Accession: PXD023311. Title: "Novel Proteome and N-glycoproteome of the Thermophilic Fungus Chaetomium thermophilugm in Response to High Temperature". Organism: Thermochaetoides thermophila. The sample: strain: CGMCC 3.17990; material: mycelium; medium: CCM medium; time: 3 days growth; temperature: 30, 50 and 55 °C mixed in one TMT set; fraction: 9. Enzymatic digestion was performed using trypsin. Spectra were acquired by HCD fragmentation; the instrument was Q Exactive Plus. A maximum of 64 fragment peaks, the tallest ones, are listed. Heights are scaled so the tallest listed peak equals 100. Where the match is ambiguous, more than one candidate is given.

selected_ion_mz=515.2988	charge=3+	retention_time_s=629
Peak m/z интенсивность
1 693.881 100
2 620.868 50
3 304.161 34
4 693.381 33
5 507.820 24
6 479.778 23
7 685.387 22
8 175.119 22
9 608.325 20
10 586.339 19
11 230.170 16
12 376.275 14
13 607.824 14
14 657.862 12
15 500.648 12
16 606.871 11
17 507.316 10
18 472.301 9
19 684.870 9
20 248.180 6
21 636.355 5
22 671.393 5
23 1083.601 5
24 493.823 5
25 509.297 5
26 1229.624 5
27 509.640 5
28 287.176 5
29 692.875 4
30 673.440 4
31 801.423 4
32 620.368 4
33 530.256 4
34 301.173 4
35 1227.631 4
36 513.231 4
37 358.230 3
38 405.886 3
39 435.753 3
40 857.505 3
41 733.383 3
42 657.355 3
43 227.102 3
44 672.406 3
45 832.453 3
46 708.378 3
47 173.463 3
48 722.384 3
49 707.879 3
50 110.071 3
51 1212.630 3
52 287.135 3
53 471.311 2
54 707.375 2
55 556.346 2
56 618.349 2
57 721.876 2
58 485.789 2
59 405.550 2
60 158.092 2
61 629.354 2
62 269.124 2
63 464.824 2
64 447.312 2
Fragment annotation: {"y1-NH3": 158.09, "y1": 175.12, "whole tag": 230.17, "y2-NH3": 287.14, "y2": 304.16, "b2": 358.23, "b3": 471.31, "b5²⁺": 472.30, "y6²⁺": 479.78, "b6²⁺": 507.82, "precursor-H2O³⁺": 509.30, "y4-NH3": 513.23, "y4": 530.26, "b7²⁺": 556.35, "b4": 586.34, "b8²⁺": 620.87, "y9²⁺": 629.35, "b9²⁺": 685.39}
Peptide call: [+229.1629]-GAIDK[+229.1629]APEER, confident, 99%
PTMs: a TMT 6/10/11-plex tag on the N-terminus and a TMT 6/10/11-plex tag on K5
Molecular formula: C61[13C]8H116N16[15N]2O21
Theoretical neutral mass: 1542.8772 Da
Precursor error: -1.7 ppm
Share of listed intensity explained: 41%
Bond coverage: 9 of 9
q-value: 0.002
Observed mass: 1542.875 Da
Specificity: one end was not made by the enzyme
Stretches of unproven order: none